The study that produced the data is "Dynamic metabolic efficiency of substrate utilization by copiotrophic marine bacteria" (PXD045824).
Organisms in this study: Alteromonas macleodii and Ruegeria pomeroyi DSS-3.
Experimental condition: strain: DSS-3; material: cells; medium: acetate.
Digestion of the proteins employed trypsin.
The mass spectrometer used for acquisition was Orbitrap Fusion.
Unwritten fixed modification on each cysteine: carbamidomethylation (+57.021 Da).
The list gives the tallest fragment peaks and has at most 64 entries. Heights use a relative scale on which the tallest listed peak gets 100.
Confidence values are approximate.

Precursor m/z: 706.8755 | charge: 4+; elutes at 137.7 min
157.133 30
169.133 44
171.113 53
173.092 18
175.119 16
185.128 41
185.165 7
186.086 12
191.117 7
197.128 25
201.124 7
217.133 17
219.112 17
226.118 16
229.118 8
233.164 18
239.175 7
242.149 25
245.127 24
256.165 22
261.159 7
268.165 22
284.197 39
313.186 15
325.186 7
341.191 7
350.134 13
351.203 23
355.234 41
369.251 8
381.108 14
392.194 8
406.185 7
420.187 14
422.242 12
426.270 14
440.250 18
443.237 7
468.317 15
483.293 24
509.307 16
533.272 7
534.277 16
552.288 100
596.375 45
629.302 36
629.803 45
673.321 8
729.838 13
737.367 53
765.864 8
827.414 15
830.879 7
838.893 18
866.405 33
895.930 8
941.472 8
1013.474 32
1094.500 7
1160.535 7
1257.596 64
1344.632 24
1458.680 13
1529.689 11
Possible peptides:
- VAIALQPVATALFANSPFFEGQPNGHK	firm, 99%
Mass error: +0.7 ppm
Matched intensity: 81%
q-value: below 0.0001
Taxon: Ruegeria pomeroyi
Observed mass: 2823.473 Da
Residues whose order the peaks leave open: V1-A2, P7-L12, F13-A14, G21-Q22, P23-N24, G25-K27
Matched peaks:
552.288 → y5+
1257.596 → y11+
171.113 → b2+
737.367 → y7+
596.375 → b6+
629.803 → y11++ isotope
169.133 → internal-PV-CO
355.234 → b4+
185.128 → internal-AI
284.197 → b3+
629.302 → y11++
866.405 → y8+
1013.474 → y9+
157.133 → internal-AI-CO
242.149 → internal-LQ
197.128 → internal-PV
245.127 → internal-PF
1344.632 → y12+
256.165 → internal-AIA
268.165 → internal-PVA
173.092 → internal-AT
440.250 → internal-PVATA
233.164 → internal-LF-CO
838.893 → y15++
217.133 → internal-PF-CO
219.112 → internal-FA
226.118 → internal-QP
468.317 → b5+
313.186 → internal-ALQ
426.270 → internal-IALQ
420.187 → internal-FANS
729.838 → y13++
1458.680 → y13+
186.086 → internal-AN
369.251 → internal-AIAL
392.194 → internal-PFF
261.159 → internal-LF
406.185 → internal-PNGH
1160.535 → y10+
191.117 → internal-FA-CO
325.186 → internal-QPV
341.191 → y3+